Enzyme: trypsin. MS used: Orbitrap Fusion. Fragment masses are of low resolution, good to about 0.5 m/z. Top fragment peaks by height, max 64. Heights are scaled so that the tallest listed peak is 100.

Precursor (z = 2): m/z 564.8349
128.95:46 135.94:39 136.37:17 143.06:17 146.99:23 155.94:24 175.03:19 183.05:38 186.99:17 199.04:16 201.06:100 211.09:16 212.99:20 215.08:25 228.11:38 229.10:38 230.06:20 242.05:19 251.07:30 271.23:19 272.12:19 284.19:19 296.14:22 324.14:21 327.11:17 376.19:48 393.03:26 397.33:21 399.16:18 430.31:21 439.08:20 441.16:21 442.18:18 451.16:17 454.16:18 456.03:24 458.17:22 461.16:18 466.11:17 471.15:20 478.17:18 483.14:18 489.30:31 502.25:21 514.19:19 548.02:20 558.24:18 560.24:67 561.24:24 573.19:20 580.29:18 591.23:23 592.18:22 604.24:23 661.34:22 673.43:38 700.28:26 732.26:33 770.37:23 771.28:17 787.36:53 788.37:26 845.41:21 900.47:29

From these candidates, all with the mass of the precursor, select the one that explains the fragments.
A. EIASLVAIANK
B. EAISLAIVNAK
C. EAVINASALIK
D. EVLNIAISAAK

D; EVLNIAISAAK. Matched b and y ions by option: 2 for A, 3 for B, 2 for C and 10 for D.

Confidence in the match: 0.99
Annotated peaks:
y1-H2O: 128.95
y1: 146.99
a2: 201.06
b2-H2O: 211.09
b3-H2O: 324.14
y4: 376.19
b4-NH3: 439.08
b4: 456.03
y5: 489.30
y6: 560.24
y6 isotope: 561.24
y7: 673.43
y8-NH3: 770.37
y8: 787.36
y8 isotope: 788.37
y9: 900.47